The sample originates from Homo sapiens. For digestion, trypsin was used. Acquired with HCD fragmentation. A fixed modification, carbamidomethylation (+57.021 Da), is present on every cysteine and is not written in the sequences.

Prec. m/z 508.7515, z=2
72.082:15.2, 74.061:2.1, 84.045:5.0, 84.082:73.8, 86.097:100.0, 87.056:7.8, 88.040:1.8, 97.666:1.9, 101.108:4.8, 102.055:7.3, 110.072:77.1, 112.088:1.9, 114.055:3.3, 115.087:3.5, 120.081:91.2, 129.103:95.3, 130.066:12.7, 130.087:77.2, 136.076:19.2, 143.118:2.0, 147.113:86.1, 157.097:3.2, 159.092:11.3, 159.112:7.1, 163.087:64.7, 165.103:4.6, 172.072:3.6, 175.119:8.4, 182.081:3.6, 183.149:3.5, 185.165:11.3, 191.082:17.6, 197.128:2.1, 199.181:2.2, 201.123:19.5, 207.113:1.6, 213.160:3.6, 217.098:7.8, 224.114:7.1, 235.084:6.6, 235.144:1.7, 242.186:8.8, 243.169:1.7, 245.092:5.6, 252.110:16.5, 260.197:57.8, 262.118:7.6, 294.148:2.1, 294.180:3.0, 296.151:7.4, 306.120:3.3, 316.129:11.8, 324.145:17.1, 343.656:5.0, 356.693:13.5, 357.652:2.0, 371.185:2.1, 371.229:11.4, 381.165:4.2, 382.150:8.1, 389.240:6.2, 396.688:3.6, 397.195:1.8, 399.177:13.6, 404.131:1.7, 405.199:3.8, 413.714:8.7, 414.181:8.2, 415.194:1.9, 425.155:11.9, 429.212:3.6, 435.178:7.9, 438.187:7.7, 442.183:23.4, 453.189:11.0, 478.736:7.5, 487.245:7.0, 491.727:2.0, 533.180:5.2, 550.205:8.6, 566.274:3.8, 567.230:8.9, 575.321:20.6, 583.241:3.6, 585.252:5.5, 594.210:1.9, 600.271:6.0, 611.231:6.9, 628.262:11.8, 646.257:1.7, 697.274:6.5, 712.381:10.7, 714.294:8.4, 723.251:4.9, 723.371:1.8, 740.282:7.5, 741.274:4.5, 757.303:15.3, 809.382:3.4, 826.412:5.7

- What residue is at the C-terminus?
  K, that is, lysine.

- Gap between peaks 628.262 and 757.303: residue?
  The distance between the peaks is 129.041, which fits the residue mass of glutamate (E), 129.043.

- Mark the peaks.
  [(147.113, "y1 +K"), (260.197, "y2 +L"), (389.240, "y3 +E"), (575.321, "y4 +W"), (712.381, "y5 +H"), (356.693, "y5(2+)"), (413.714, "y6(2+) +N"), (191.082, "b1 +[Carbamyl]-F"), (442.183, "b3 +NH"), (628.262, "b4 +W"), (757.303, "b5 +E"), (129.103, "y1-H2O"), (130.087, "y1-NH3"), (242.186, "y2-H2O"), (243.169, "y2-NH3"), (371.229, "y3-H2O"), (405.199, "y6-NH3(2+)"), (425.155, "b3-NH3"), (611.231, "b4-NH3"), (306.120, "b4-NH3(2+)"), (740.282, "b5-NH3"), (163.087, "a1"), (600.271, "a4"), (224.114, "int NH-CO"), (252.110, "int NH"), (296.151, "int HW-CO"), (316.129, "int WE"), (324.145, "int HW"), (429.212, "int WEL"), (435.178, "int HWE-H2O"), (438.187, "int NHW"), (453.189, "int HWE"), (566.274, "int HWEL"), (567.230, "int NHWE"), (84.045, "imm. E-H2O"), (84.082, "imm. K-NH3"), (86.097, "imm. L/I"), (87.056, "imm. N"), (101.108, "imm. K"), (102.055, "imm. E"), (110.072, "imm. H"), (120.081, "imm. F"), (159.092, "imm. W")]

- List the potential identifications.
  [Carbamyl]-FNHWELK
P(correct): 99%